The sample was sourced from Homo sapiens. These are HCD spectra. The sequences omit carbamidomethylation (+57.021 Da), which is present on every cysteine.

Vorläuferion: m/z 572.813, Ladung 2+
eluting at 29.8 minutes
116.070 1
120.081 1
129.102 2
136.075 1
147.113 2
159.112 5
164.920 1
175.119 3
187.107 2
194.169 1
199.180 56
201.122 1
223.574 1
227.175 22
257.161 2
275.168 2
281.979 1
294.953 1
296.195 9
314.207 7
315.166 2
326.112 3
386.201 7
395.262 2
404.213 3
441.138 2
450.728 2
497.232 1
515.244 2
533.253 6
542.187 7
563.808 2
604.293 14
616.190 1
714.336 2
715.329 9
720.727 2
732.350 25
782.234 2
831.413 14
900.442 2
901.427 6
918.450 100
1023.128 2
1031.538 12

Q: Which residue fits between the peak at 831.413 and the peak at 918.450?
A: Taking the difference yields 87.037, in agreement with serine (S), residue mass 87.032.

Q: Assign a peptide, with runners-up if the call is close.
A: ILSVQAEEQK
Assignment confidence: 99%

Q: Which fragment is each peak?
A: 129.102 is y1-H2O; 147.113 is y1; 159.112 is internal-SV-CO; 187.107 is internal-SV; 199.180 is a2; 201.122 is internal-LS; 227.175 is b2; 257.161 is y2-H2O; 275.168 is y2; 296.195 is b3-H2O; 314.207 is b3; 315.166 is internal-SVQ; 386.201 is y3-H2O; 395.262 is b4-H2O; 404.213 is y3; 450.728 is y8-H2O²⁺; 515.244 is y4-H2O; 533.253 is y4; 563.808 is p-H2O²⁺; 604.293 is y5; 714.336 is y6-H2O; 715.329 is y6-NH3; 732.350 is y6; 831.413 is y7; 900.442 is y8-H2O; 901.427 is y8-NH3; 918.450 is y8; 1031.538 is y9

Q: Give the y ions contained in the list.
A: y1, y2, y3, y4, y5, y6, y7, y8 and y9.

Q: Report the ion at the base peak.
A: Peak at m/z 918.450, assigned y8: the last 8 residues (SVQAEEQK), charge 1+.